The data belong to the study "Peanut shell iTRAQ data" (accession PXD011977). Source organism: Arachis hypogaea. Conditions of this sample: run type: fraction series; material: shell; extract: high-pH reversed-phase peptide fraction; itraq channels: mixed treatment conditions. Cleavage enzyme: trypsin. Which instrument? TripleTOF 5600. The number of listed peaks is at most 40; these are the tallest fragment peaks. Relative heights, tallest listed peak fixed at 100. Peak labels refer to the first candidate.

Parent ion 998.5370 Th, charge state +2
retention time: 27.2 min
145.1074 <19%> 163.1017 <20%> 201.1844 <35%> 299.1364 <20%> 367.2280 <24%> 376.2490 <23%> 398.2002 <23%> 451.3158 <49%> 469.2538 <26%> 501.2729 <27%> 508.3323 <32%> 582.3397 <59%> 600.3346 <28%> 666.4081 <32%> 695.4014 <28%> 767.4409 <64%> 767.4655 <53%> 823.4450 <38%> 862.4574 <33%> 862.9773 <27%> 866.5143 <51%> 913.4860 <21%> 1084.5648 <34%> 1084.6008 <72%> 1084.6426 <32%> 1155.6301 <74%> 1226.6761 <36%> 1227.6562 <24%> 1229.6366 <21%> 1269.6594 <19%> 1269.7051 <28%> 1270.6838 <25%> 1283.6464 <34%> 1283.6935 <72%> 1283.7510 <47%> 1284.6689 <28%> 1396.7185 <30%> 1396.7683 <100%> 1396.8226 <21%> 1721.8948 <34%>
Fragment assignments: 451.3158 = y1+ +K(itraq8); 508.3323 = y2+ +G; 666.4081 = y4+ +GT; 767.4655 = y5+ +T; 866.5143 = y6+ +V; 1084.6008 = y8+ +SM; 1155.6301 = y9+ +A; 1226.6761 = y10+ +A; 1283.6935 = y11+ +G; 1396.7683 = y12+ +L; 862.9773 = y15++ +QTV; 501.2729 = b5+; 600.3346 = b6+ +V; 1229.6366 = b13+; 582.3397 = b6-H2O+; 695.4014 = b7-H2O+; 823.4450 = b9-H2O+
Peptide call: LASQTVLGAASMVTGTGK(itraq8) (99%)
Molecular formula: C78[13C]7H150N23[15N]O28S
Error: -19.2 ppm
Bond coverage: 12 of 17
Source protein: Pyrroline-5-carboxylate reductase (Ahy_A06g026881, A0A445CM34)
Taxon: Arachis hypogaea
Neutral mass: 1995.059 Da
Order not shown by the fragments: L1-S3, Q4-T5, S11-M12, G15-T16